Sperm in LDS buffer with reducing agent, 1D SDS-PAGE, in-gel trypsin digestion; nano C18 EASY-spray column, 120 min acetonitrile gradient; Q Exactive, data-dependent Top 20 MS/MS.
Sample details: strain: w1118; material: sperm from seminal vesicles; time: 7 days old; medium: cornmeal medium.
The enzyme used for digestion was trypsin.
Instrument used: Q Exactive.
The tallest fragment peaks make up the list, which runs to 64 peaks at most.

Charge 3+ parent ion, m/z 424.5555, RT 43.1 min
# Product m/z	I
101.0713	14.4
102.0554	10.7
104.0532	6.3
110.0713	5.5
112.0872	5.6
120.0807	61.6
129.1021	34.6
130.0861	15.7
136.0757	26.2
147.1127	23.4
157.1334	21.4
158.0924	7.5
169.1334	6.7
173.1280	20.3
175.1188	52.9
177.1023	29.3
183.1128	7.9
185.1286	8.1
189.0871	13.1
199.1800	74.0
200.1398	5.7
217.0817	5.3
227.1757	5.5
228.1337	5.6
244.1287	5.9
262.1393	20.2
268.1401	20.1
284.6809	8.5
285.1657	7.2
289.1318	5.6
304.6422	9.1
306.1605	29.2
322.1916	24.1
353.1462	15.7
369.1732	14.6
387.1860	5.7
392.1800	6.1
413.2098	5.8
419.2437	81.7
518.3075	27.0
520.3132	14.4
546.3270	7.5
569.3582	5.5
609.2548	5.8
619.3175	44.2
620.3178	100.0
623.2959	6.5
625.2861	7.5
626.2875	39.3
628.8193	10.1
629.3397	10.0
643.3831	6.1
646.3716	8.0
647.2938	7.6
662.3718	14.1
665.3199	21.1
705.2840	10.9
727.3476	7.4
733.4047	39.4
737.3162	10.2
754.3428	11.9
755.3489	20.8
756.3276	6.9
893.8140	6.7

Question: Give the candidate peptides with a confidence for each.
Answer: QRPEDQVLMR
Probability correct: 99%

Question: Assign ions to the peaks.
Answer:
- a1, 101.0713
- E immonium, 102.0554
- M immonium, 104.0532
- R-NH3 immonium, 112.0872
- y1-NH3, 158.0924
- y1, 175.1188
- b2-NH3, 268.1401
- b2, 285.1657
- y2-NH3, 289.1318
- b5-H2O^2, 304.6422
- y2, 306.1605
- y3, 419.2437
- y4, 518.3075
- b5-NH3, 609.2548
- b5, 626.2875
- y5-NH3, 629.3397
- y5, 646.3716
- b6-NH3, 737.3162
- b6, 754.3428

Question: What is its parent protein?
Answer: Male fertility factor kl5 (kl-5, Q5LJN5), residues 2134 to 2143.